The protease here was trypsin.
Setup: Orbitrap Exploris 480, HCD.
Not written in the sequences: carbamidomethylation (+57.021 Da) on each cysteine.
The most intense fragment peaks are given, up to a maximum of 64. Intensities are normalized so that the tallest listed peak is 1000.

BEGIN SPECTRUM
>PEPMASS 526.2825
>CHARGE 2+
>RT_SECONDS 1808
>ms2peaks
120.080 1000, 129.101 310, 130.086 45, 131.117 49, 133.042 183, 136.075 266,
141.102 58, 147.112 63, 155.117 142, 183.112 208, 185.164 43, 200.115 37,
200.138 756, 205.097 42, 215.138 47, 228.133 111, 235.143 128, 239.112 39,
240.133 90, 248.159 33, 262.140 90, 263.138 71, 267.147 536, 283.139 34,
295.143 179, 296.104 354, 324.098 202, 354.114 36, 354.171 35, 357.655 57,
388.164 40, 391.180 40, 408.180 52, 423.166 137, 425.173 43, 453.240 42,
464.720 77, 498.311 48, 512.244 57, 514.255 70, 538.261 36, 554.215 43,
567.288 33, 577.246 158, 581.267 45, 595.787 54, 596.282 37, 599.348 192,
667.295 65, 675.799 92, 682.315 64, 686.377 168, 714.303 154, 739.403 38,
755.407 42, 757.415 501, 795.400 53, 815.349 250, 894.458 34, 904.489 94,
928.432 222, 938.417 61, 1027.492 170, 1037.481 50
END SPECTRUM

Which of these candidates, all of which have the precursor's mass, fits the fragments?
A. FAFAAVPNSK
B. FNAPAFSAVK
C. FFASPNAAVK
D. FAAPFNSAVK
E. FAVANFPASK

C, namely FFASPNAAVK.

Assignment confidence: 0.99
Annotation: 120.080 immonium F | 129.101 y1-H2O | 130.086 y1-NH3 | 147.112 y1 | 267.147 a2 | 283.139 PNA internal | 295.143 b2 | 453.240 PNAAV internal | 599.348 y6 | 686.377 y7 | 739.403 y8-H2O | 757.415 y8 | 904.489 y9